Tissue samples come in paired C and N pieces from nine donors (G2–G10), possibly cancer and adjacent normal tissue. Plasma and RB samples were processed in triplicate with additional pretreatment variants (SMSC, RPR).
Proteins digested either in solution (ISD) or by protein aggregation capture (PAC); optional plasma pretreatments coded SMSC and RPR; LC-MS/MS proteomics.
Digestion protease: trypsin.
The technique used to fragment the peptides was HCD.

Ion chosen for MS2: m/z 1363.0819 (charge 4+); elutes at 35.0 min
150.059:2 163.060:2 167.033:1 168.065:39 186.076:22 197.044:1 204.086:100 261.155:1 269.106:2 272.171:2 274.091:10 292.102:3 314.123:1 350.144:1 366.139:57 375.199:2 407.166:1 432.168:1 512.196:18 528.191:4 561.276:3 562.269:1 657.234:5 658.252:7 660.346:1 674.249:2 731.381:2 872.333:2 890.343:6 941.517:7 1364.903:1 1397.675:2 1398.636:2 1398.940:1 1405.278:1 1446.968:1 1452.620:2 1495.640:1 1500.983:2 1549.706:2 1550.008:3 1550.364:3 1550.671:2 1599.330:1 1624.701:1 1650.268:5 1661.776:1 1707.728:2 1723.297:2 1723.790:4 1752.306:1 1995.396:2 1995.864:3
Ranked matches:
1) MHYDQSQPPYYN(HexNAc4Hex5Fuc1NeuAc2)VTAM(ox)NVPIAVWNGGK as its M+2 isotope | probable, 90%
PTMs: an N-glycan of composition HexNAc4Hex5Fuc1NeuAc2 on N12 and oxidation on M16
Chemical formula: C229H348N42O106S2
Backbone bonds with an ion: 9 of 26
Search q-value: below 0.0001
Residues the ladder does not order: M1-H2, D4-Q7, P8-V18, P19-I20, G25-K27
Interpreted peaks:
168.07: ox HexNAc-2H2O
186.08: ox HexNAc-H2O
204.09: ox HexNAc
261.16: y3
269.11: b2
274.09: ox NeuAc-H2O
292.10: ox NeuAc
366.14: ox HexHexNAc
375.20: y4
432.17: b3
512.20: ox HexHexNAcFuc
528.19: ox Hex2HexNAc
561.28: y5
657.23: ox HexHexNAcNeuAc
660.35: y6
731.38: y7
872.33: b7-H2O
890.34: b7
941.52: y9
1650.27: Y1²⁺
1723.30: Y1+Fuc²⁺
1723.79: Y1+Fuc²⁺ isotope